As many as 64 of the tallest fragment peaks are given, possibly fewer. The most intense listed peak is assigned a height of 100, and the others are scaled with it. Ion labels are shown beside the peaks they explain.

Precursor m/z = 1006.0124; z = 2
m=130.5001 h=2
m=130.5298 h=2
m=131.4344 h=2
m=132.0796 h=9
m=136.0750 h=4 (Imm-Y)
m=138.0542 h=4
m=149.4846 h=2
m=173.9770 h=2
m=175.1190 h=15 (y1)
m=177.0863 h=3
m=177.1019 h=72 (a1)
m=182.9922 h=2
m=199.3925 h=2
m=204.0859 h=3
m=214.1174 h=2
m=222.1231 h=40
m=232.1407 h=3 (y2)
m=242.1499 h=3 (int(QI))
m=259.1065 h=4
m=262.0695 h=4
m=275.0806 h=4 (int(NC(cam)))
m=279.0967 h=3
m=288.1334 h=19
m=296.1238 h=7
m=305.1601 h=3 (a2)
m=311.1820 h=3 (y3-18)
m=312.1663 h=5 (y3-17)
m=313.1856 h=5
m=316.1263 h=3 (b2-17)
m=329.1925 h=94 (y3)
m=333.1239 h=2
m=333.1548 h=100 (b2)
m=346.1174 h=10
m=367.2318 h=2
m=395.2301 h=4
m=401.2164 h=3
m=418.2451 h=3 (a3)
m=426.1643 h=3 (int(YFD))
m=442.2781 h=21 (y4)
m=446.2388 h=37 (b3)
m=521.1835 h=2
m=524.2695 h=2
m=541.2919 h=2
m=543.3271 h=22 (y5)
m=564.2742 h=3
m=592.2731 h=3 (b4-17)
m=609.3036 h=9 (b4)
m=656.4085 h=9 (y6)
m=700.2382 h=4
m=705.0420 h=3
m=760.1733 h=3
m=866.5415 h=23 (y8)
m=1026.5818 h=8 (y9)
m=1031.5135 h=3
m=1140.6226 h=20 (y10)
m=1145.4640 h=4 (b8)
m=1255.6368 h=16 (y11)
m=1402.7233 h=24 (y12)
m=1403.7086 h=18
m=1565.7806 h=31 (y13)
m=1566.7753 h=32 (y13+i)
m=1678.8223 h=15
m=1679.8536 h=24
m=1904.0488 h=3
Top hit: (cam)-FQIYFDNC(cam)PLLTIPGR
Confidence: likely
Observed mass: 2010.010 Da

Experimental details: Species sampled: Homo sapiens. Sample details: strain: HEK293T; material: recombinant protein purified from conditioned medium; genotype: wild type; protein: FBN1 N-terminal fragment. Protein cleavage by trypsin. MS2 spectra: HCD, acquired on Q Exactive.